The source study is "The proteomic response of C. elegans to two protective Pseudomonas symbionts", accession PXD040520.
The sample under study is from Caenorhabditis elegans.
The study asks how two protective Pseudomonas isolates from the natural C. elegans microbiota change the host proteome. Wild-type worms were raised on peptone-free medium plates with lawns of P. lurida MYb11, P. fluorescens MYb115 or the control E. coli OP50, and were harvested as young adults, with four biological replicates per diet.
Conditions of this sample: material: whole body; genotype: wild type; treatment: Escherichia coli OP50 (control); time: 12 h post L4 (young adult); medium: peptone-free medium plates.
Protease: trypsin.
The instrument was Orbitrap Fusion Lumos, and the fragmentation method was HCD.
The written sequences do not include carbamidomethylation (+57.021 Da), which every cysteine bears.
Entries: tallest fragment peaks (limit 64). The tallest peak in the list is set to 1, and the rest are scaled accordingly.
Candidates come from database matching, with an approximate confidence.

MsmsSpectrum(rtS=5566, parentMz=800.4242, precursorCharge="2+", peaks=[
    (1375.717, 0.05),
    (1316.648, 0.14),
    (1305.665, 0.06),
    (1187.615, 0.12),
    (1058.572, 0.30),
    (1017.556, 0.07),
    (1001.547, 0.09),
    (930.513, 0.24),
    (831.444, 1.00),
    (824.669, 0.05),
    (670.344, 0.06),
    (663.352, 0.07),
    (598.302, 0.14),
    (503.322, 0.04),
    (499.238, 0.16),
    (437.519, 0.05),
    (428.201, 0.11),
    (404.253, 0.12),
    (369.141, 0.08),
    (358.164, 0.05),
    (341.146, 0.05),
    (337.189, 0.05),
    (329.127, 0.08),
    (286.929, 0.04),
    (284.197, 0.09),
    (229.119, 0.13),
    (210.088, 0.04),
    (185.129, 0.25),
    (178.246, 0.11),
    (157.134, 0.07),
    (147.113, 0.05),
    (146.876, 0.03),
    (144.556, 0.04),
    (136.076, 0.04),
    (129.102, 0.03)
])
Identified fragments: 147.113 (y1); 404.253 (y4); 503.322 (y5); 663.352 (y6); 831.444 (y8); 930.513 (y9); 1001.547 (y10); 1058.572 (y11); 1187.615 (y12); 1316.648 (y13); 185.129 (b2); 284.197 (b3); 670.344 (b7); 129.102 (y1-H2O); 157.134 (a2); 229.119 (int(VE)); 329.127 (int(PAC)); 358.164 (int(VEE)); 428.201 (int(VPAC)); 499.238 (int(PACVA)); 598.302 (int(PACVAV))
Best match: ALVEEGAVPACVAVSK (prob. 99%)
Mods: only the fixed ones
Elemental formula: C69H118N18O23S
Cleavages seen: 11 of 15
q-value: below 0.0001
Protein match: UNC-45 (unc-45, G5EG62)
Location: 641-656
Taxon: Caenorhabditis elegans